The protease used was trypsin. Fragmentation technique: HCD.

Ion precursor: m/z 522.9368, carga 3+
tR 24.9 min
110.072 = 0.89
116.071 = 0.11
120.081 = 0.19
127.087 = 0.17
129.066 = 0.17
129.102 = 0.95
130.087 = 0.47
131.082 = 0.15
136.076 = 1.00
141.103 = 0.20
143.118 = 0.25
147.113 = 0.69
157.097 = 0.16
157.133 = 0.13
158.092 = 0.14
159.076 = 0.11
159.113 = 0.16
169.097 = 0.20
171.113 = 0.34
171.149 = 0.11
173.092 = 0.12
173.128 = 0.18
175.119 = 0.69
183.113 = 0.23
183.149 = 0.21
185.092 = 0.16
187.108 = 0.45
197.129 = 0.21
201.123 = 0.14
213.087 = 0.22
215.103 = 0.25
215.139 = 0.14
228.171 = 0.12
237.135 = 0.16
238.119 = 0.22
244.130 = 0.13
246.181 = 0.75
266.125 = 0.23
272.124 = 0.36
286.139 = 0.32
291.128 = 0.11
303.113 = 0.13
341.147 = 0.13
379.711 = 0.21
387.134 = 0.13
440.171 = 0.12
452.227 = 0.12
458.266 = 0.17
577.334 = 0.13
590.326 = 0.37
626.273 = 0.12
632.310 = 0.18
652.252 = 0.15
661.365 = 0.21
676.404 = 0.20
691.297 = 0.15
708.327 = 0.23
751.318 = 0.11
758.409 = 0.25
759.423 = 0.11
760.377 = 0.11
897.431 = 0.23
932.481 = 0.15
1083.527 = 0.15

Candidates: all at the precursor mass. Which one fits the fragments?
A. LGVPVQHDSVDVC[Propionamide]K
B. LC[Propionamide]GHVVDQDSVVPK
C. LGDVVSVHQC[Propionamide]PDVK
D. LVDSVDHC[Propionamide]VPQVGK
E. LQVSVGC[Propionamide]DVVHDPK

Choose C, LGDVVSVHQC[Propionamide]PDVK. Series b and y, matched ions: 2 for A, 1 for B, 9 for C, 1 for D and 1 for E.

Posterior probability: 90%
Assignments:
| m/z | ion |
|---|---|
| 147.113 | y1 |
| 246.181 | y2 |
| 458.266 | y4 |
| 632.310 | y5 |
| 760.377 | y6 |
| 897.431 | y7 |
| 1083.527 | y9 |
| 171.113 | b2 |
| 286.139 | b3 |
| 129.102 | y1-18 |
| 130.087 | y1-17 |
| 228.171 | y2-18 |
| 143.118 | a2 |
| 272.124 | int(GDV) |
| 387.134 | int(C[Propionamide]PD) |
| 440.171 | int(HQC[Propionamide]) |
| 452.227 | int(SVHQ) |
| 110.072 | immonium H |